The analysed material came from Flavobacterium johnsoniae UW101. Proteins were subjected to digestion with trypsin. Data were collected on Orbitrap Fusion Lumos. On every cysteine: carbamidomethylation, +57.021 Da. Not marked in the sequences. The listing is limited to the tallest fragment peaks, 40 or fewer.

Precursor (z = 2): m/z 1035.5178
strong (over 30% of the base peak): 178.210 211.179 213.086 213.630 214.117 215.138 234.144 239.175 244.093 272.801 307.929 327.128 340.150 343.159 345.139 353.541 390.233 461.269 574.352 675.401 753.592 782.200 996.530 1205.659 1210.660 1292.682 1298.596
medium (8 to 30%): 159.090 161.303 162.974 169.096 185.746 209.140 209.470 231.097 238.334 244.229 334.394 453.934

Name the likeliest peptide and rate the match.
#1 VNETTWELTGTYTIAGVSK (confidence 99%)

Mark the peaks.
159.090 Imm-W; 214.117 b2; 234.144 y2; 327.128 internal-NET-H2O; 343.159 b3; 345.139 internal-NET; 390.233 y4; 461.269 y5; 574.352 y6; 675.401 y7; 996.530 y10; 1210.660 y12

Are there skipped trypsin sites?
None.